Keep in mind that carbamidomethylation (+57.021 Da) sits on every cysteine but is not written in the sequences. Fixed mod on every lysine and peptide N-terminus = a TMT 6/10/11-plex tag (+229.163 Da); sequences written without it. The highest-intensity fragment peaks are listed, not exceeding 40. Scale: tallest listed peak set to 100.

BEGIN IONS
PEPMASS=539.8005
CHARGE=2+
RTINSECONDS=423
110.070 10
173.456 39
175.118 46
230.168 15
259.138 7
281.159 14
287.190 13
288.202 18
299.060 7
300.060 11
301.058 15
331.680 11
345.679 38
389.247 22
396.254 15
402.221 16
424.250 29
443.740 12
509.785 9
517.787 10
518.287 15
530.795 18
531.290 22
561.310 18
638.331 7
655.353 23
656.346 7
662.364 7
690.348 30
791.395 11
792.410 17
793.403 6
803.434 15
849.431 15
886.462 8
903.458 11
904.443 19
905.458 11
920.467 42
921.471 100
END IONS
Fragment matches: 110.070 [imm H] | 175.118 [y1] | 230.168 [whole tag] | 259.138 [y2-NH3] | 287.190 [b1] | 345.679 [b4++] | 389.247 [y3] | 396.254 [a2] | 402.221 [b5++] | 424.250 [b2] | 443.740 [b6-H2O++] | 518.287 [y4] | 530.795 [precursor-H2O++] | 531.290 [precursor-NH3++] | 561.310 [b3] | 638.331 [y5-NH3] | 655.353 [y5] | 690.348 [b4] | 792.410 [y6] | 803.434 [b5]
Match: GHHELTR
Confidence: secure, 99%
PTMs: only the fixed ones
Error: -1.7 ppm
Backbone bonds with an ion: 6 of 6
Protein match: ATP-dependent zinc metalloprotease FTSH 12, chloroplastic (FTSH12, Q9SAJ3)
Position in protein: 118-124
Precursor neutral mass: 1077.586 Da
Order not shown by the fragments: none

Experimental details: The analysed material came from Arabidopsis thaliana. Sample conditions: material: seedling. Protein cleavage by trypsin. Fragment spectra were generated by HCD and measured on Q Exactive.